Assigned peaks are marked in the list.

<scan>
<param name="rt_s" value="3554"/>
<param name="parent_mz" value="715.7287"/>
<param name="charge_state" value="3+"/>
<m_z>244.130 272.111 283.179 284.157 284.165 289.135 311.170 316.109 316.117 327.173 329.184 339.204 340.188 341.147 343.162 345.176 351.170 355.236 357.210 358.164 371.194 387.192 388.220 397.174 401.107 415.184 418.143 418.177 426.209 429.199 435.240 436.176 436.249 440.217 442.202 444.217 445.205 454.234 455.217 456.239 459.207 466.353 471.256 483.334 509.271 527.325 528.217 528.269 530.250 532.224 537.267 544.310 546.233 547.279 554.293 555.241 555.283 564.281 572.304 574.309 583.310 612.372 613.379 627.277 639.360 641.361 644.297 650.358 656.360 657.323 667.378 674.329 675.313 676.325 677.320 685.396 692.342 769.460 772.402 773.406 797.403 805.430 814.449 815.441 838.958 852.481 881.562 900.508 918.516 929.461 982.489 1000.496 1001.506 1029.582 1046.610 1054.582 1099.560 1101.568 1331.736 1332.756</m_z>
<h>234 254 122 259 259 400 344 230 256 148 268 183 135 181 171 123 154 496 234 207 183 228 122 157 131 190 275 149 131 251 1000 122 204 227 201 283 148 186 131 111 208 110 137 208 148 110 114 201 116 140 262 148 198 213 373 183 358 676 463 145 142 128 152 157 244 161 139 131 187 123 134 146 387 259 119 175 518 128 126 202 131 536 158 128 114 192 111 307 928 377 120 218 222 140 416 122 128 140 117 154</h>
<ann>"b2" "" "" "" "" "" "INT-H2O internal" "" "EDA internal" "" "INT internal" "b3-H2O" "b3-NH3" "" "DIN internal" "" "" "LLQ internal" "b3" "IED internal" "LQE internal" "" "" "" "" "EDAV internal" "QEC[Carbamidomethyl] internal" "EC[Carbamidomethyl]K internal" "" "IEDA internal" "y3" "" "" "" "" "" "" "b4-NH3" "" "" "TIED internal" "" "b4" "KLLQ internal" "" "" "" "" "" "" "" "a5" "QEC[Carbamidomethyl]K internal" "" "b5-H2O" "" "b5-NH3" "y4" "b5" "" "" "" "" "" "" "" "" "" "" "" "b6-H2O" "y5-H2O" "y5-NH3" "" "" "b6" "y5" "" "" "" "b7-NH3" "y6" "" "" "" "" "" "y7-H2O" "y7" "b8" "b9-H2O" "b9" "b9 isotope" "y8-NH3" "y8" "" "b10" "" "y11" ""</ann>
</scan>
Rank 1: KDINTIEDAVKLLQEC[Carbamidomethyl]KK
Estimated probability: 99%
Molecular formula: C92H161N25O31S
Calculated mass: 2144.1511 Da
Error: +6.1 ppm
Matched intensity: 57%
Cleavages seen: 14 of 17
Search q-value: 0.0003
Protein: NAD-dependent protein deacetylase sirtuin-1 (SIRT1, Q96EB6)
Taxon: Homo sapiens
Stretches of unproven order: K1-D2, C16-K18

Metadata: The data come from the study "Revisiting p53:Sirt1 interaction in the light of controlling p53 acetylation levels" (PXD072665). The sample was prepared from Homo sapiens. Recorded for this sample: material: recombinant Sirt1; treatment: DSBU cross-linking; extract: AspN and trypsin digest. The digest was prepared with trypsin.